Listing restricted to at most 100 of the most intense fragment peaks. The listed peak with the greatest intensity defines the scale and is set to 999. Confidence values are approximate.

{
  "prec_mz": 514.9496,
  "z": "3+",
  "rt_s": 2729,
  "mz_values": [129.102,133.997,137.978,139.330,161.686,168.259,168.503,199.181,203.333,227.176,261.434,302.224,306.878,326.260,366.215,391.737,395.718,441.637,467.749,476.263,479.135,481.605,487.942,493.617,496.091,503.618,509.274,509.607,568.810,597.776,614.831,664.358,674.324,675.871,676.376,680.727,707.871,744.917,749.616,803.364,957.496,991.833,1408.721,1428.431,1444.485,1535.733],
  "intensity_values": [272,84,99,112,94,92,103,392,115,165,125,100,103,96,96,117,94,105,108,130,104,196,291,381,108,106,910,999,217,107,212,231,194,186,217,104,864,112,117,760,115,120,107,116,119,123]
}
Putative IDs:
- KSVTAVHK(+100.02)ANIM(+15.99)K [80%]
- KSVTAVHKANIM(+15.99)K(+100.02) [20%]
Protein match: Isocitrate dehydrogenase [NAD] subunit 1, mitochondrial (IDH1, P28834) | Protein positions: 187-199 | Protein's organism: Saccharomyces cerevisiae | Measured neutral mass: 1541.827 Da
Ion assignments, assuming the first: 509.61 = precursor-NH3+++ iso1, 509.27 = precursor-NH3+++, 707.87 = y12++, 493.62 = precursor-CH4SO+++, 129.10 = y1-H2O, 664.36 = y11++, 568.81 = b10++, 676.38 = y12-CH4SO++ iso1, 614.83 = y10++, 675.87 = y12-CH4SO++, 476.26 = b8++, 957.50 = y7, 467.75 = b8-NH3++

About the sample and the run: Source organism: Saccharomyces cerevisiae. The study maps lysine succinylation of proteins in purified mitochondria of Saccharomyces cerevisiae. Mitoplasts from wild type and an LSC1 deletion strain (succinyl-CoA ligase subunit) were analysed in biological triplicates, with anti-succinyllysine enrichment and a protein background aliquot. Conditions of this sample: material: mitochondria (mitoplasts); genotype: wild type; extract: anti-succinyllysine enrichment. Digestion enzyme: trypsin. The mass spectrometer used was LTQ Orbitrap Elite, with HCD as the fragmentation method.